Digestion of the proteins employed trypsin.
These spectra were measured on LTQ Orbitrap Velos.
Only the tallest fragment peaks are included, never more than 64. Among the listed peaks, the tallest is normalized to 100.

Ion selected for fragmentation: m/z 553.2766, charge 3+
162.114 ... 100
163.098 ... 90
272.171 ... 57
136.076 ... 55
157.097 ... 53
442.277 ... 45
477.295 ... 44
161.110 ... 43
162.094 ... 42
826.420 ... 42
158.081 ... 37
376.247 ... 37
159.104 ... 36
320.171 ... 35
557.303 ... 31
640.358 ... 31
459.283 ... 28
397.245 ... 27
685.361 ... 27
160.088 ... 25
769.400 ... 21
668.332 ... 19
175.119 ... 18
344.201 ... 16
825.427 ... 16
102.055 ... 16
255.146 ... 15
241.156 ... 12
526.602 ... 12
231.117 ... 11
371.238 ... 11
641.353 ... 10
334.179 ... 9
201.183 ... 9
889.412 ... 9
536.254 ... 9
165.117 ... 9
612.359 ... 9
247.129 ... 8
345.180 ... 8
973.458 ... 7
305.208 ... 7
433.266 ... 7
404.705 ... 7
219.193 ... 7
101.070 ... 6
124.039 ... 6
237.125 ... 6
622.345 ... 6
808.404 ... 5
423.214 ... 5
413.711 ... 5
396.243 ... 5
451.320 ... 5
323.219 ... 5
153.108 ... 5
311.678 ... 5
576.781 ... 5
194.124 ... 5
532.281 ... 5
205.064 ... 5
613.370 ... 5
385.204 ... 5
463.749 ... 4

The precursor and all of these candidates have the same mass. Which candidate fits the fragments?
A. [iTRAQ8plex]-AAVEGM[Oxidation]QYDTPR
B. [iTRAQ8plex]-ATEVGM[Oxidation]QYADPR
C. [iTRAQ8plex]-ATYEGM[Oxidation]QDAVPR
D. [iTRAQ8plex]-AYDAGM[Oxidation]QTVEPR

Answer: C, [iTRAQ8plex]-ATYEGM[Oxidation]QDAVPR. How many b and y ions does each candidate match? 3 for A, 4 for B, 13 for C and 3 for D.

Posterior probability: 99%
Fragment matches: 101.070: imm(Q), 102.055: imm(E), 136.076: imm(Y), 175.119: y1, 205.064: GM[Oxidation] internal, 255.146: y2-NH3, 272.171: y2, 334.179: y6-H2O(2+), 371.238: y3, 376.247: b1, 442.277: y4, 459.283: b2-H2O, 477.295: b2, 557.303: y5, 612.359: a3, 622.345: b3-H2O, 640.358: b3, 668.332: y6-NH3, 685.361: y6, 769.400: b4, 808.404: b5-H2O, 826.420: b5, 889.412: y8, 973.458: b6